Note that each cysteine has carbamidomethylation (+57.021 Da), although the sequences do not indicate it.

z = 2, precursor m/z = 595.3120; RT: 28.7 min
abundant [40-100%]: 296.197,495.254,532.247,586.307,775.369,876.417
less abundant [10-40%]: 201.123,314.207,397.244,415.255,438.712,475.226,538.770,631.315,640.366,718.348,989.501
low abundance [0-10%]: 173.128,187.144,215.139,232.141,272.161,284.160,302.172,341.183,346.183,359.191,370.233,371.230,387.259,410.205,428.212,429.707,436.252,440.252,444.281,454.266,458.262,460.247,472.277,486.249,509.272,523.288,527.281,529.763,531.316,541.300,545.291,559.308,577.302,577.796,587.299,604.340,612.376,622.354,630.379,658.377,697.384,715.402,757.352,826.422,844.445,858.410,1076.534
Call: LSITGSVGENGR [99%]
PTMs: none
Monoisotopic mass: 1188.6099 Da
Mass error: -0.4 ppm
Share of listed intensity explained: 92%
Bonds covered: 10 of 11
Measured neutral mass: 1188.609 Da
Residues whose order the peaks leave open: G11-R12
Annotated peaks: 232.14 [y2] | 346.18 [y3] | 475.23 [y4] | 532.25 [y5] | 631.32 [y6] | 718.35 [y7] | 775.37 [y8] | 876.42 [y9] | 438.71 [y9++] | 989.50 [y10] | 495.25 [y10++] | 1076.53 [y11] | 538.77 [y11++] | 201.12 [b2] | 314.21 [b3] | 415.26 [b4] | 472.28 [b5] | 559.31 [b6] | 658.38 [b7] | 715.40 [b8] | 844.45 [b9] | 757.35 [y8-H2O] | 858.41 [y9-H2O] | 429.71 [y9-H2O++] | 486.25 [y10-H2O++] | 529.76 [y11-H2O++] | 296.20 [b3-H2O] | 397.24 [b4-H2O] | 454.27 [b5-H2O] | 541.30 [b6-H2O] | 640.37 [b7-H2O] | 697.38 [b8-H2O] | 173.13 [a2] | 387.26 [a4] | 444.28 [a5] | 531.32 [a6] | 630.38 [a7] | 586.31 [precursor-H2O++] | 187.14 [internal IT-CO] | 215.14 [internal IT] | 272.16 [internal ITG] | 284.16 [internal SIT-H2O] | 302.17 [internal SIT] | 359.19 [internal SITG]

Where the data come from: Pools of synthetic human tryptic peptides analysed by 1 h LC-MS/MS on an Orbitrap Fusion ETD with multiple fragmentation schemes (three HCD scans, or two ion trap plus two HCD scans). Note that fragmentation was by HCD. Sample: chemically synthesised peptides.